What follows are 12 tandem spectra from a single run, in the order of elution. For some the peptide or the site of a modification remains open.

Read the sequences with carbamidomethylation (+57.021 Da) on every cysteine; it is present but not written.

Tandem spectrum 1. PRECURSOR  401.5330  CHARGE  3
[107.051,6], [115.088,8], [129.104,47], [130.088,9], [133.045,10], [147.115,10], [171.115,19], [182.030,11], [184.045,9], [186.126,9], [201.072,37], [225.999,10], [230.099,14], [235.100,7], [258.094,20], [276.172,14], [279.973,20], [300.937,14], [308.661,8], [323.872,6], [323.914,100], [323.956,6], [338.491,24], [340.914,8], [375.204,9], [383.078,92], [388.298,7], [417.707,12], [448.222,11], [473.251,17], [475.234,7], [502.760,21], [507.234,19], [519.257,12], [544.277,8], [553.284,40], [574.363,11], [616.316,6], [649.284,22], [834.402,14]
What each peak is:
147.115  y1
388.298  y3
574.363  y5
473.251  y8^2+
258.094  b2
129.104  y1-H2O
130.088  y1-NH3
230.099  a2
133.045  imm. C(cam)
Peptide call: PCPNCGELKK (75%); other (25%)
Observed mass: 1201.577 Da

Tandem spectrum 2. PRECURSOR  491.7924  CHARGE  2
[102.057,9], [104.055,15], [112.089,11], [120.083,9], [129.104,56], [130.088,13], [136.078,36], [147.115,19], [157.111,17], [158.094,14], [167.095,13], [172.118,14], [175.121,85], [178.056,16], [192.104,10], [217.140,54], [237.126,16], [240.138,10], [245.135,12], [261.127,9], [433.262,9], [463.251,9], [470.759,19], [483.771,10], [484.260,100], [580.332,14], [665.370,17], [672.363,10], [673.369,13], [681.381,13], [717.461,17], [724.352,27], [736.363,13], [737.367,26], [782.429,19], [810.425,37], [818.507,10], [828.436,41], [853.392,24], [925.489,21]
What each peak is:
147.115  y1
717.461  y6
818.507  y7
130.088  y1-NH3
237.126  a2
136.078  imm. Y
Peptide call: YTLESLKK with an M+1 precursor (55%); YTLLGTVSK with an M+1 precursor (5%); other (40%)
The fragments do not clearly separate these candidates.
Observed mass: 981.570 Da (M+1 peak)

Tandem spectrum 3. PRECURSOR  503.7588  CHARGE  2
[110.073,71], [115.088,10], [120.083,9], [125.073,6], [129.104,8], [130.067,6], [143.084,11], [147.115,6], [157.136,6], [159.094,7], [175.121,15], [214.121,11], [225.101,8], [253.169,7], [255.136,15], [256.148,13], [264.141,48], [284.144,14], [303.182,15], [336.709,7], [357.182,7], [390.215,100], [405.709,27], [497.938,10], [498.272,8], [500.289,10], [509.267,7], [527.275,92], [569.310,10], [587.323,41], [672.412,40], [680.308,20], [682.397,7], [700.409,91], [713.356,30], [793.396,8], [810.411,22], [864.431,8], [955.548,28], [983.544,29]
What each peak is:
175.121  y1
680.308  y5
793.396  y6
864.431  y7
143.084  b2
214.121  b3
125.073  b2-H2O
115.088  a2
120.083  imm. F
Peptide call: AAAINEFDR (75%); other (25%)
Observed mass: 1005.503 Da

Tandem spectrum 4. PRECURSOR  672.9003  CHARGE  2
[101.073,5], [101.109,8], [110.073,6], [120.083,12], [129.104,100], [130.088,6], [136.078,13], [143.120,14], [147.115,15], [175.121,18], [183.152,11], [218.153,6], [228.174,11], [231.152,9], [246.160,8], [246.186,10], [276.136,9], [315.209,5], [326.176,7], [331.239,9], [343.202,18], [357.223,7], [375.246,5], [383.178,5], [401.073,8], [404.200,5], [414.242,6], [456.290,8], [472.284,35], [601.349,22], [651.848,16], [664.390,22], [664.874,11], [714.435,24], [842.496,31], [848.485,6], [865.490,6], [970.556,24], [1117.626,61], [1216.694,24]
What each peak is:
175.121  y1
246.160  y2
343.202  y3
414.242  y4
1216.694  y11
326.176  y3-NH3
101.109  a1
664.390  p-NH3^2+
110.073  imm. H
Peptide call: KNILHET[Dehydrated]IAPAR (25%); KNILHE[Dehydrated]TIAPAR (10%); KNASMILAAQAVK (10%); other (55%)
Observed mass: 1343.786 Da

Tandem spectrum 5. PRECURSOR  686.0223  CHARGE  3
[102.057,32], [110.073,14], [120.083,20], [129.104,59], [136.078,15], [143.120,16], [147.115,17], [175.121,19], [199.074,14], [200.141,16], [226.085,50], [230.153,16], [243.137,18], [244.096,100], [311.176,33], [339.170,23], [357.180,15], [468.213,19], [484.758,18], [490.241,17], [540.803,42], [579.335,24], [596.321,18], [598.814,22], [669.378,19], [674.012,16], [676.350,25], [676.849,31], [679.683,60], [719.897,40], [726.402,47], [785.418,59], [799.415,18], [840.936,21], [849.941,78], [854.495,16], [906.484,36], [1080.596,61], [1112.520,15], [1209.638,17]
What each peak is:
175.121  y1
579.335  y4
726.402  y5
854.495  y6
1080.596  y8
540.803  y8^2+
1209.638  y9
669.378  y10^2+
719.897  y11^2+
785.418  y12^2+
849.941  y13^2+
906.484  y14^2+
244.096  b2
357.180  b3
596.321  y9-H2O^2+
840.936  y13-H2O^2+
226.085  b2-H2O
339.170  b3-H2O
468.213  b4-H2O
102.057  a1
679.683  p-H2O^3+
230.153  int TK
243.137  int IE
490.241  int EMTK
120.083  imm. F
136.078  imm. Y
Peptide call: ENIEMTKEPEKFQLYR with an M+1 precursor (99%)
Theoretical neutral mass: 2054.0143 Da | Bond coverage: 11 of 15 | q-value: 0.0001 | Species: Carnobacterium maltaromaticum | Observed mass: 2055.045 Da (M+1 peak)

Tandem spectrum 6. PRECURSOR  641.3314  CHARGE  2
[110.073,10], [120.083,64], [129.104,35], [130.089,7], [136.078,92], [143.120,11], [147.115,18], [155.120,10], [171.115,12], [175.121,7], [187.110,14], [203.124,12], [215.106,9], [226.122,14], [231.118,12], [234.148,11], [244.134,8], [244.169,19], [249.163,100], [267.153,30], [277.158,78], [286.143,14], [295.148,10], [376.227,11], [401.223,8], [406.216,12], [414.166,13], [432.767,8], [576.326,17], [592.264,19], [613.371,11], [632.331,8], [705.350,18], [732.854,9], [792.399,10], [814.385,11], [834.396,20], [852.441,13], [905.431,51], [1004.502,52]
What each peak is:
147.115  y1
592.264  y5
705.350  y6
834.396  y7
905.431  y8
1004.502  y9
277.158  b2
376.227  b3
129.104  y1-H2O
130.089  y1-NH3
249.163  a2
143.120  int VA-CO
171.115  int VA
136.078  imm. Y
Peptide call: YLVAELSNDEK with an M+1 precursor (99%)
Theoretical neutral mass: 1279.6296 Da | Bond coverage: 6 of 10 | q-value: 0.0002 | Species: Carnobacterium maltaromaticum | Observed mass: 1280.648 Da (M+1 peak)

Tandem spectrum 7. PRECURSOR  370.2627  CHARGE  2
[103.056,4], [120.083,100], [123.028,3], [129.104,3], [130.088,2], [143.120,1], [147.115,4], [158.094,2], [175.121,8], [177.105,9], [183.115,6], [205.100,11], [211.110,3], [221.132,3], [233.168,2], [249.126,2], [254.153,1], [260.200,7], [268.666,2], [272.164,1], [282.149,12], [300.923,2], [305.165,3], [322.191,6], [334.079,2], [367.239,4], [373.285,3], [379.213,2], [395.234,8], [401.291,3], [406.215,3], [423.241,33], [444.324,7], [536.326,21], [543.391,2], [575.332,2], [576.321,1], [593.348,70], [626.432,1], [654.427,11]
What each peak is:
147.115  y1
260.200  y2
373.285  y3
444.324  y4
543.391  y5
626.432  y6
367.239  b4
129.104  y1-H2O
130.088  y1-NH3
Peptide call: LT[Dehydrated]VALLK (40%); other (60%)
Observed mass: 738.511 Da

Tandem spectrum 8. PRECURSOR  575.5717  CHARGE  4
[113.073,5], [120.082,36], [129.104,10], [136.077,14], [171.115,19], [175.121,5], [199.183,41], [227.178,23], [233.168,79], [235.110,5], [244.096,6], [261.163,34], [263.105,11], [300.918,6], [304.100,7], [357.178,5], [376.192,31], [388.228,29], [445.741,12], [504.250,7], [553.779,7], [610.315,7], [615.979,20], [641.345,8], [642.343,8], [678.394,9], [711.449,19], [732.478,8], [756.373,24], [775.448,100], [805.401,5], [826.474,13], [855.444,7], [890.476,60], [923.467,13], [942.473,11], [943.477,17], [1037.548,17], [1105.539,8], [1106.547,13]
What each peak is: -
Peptide call: no confident match
Observed mass: 2298.258 Da

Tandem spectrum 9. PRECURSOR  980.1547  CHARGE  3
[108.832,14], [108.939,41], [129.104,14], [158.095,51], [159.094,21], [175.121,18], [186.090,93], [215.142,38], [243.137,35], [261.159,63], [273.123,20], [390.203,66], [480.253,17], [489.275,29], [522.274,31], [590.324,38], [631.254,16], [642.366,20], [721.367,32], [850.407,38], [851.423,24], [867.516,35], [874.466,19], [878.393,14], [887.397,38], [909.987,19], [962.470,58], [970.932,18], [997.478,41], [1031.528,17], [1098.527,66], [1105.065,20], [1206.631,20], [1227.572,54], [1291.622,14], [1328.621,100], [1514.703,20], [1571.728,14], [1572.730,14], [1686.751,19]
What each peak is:
175.121  y1
642.366  y5
867.516  y7
874.466  y15^2+
909.987  y16^2+
1031.528  y18^2+
1105.065  y19^2+
1291.622  y22^2+
243.137  b2
158.095  y1-NH3
215.142  a2
Peptide call: EIIDEEFNEAGYGEFLDVPKPQEIR with an M+1 precursor (90%)
Theoretical neutral mass: 2936.4080 Da | Bond coverage: 9 of 24 | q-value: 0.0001 | Species: Carnobacterium maltaromaticum | Observed mass: 2937.442 Da (M+1 peak)

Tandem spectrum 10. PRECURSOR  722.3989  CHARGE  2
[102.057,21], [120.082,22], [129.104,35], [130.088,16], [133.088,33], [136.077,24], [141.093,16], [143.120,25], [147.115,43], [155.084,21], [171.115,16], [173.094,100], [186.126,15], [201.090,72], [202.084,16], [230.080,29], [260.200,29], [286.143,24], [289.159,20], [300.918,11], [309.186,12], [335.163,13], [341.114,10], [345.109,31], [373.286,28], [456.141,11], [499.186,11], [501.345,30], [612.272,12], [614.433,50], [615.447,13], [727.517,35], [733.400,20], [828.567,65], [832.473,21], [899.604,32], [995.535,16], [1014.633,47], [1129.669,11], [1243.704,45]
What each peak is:
147.115  y1
260.200  y2
373.286  y3
501.345  y4
614.433  y5
727.517  y6
828.567  y7
899.604  y8
1014.633  y9
1129.669  y10
1243.704  y11
201.090  b2
129.104  y1-H2O
130.088  y1-NH3
173.094  a2
202.084  int NN[Deamidated]-CO
230.080  int NN[Deamidated]
345.109  int NN[Deamidated]D
102.057  imm. E
Peptide call: AENN[Deamidated]DATILQLLK (95%)
Theoretical neutral mass: 1442.7617 Da | Bond coverage: 11 of 12 | Species: Carnobacterium maltaromaticum | Observed mass: 1442.783 Da

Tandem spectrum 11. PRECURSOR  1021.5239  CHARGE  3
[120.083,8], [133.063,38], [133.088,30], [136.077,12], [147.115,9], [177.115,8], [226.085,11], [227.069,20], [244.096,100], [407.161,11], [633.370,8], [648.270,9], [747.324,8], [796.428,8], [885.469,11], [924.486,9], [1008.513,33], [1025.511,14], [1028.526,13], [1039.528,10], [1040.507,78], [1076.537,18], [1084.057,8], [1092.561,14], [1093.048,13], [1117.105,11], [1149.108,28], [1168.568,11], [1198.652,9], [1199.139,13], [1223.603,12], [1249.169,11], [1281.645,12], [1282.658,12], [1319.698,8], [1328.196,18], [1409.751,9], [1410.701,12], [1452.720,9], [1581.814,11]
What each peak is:
147.115  y1
633.370  y6
796.428  y7
924.486  y8
1039.528  y9
1168.568  y10
1281.645  y11
1581.814  y14
1028.526  y18^2+
1092.561  y19^2+
1149.108  y20^2+
1198.652  y21^2+
1249.169  y22^2+
1328.196  y24^2+
1409.751  y25^2+
244.096  b2
407.161  b3
1084.057  y19-NH3^2+
1117.105  y20-CH4SO^2+
1319.698  y24-NH3^2+
226.085  b2-H2O
227.069  b2-NH3
648.270  b6-H2O
136.077  imm. Y
1282.658  y11 M+1
Peptide call: DQYGTTVLQTM[Oxidation]LLSNVLEDQYGSKVDK with an M+1 precursor (90%)
Theoretical neutral mass: 3060.4961 Da | Bond coverage: 15 of 26 | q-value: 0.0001 | Species: Carnobacterium maltaromaticum | Observed mass: 3061.550 Da (M+1 peak)

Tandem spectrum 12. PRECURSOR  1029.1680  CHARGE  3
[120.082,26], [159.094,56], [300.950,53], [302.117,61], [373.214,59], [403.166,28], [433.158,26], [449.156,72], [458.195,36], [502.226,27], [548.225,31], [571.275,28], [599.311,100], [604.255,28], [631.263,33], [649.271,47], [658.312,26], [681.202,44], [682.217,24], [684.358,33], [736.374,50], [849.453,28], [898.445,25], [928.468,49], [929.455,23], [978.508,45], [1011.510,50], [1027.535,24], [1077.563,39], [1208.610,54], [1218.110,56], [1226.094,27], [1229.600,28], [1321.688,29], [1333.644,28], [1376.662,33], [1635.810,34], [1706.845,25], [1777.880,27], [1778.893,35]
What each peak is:
373.214  y3
599.311  y5
736.374  y6
849.453  y7
978.508  y8
1077.563  y9
1208.610  y10
1321.688  y11
1635.810  y15
1706.845  y16
1777.880  y17
1218.110  y24^2+
302.117  b2
449.156  b3
548.225  b4
649.271  b5
631.263  b5-H2O
159.094  imm. W
1778.893  y17 M+1
Peptide call: WDM[Oxidation]VTPMAMAGVAAGADALMVEIHPEPEK with an M+2 precursor (95%)
Theoretical neutral mass: 3082.4272 Da | Bond coverage: 15 of 28 | Species: Carnobacterium maltaromaticum | Observed mass: 3084.482 Da (M+2 peak)

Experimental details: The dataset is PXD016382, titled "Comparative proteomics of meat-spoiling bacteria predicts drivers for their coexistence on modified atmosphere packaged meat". Sample conditions: material: bacterial cells; medium: meat simulation medium; time: exponential growth phase. Peptides were generated by digestion with trypsin. The instrument was Q Exactive HF-X, and the fragmentation method was HCD.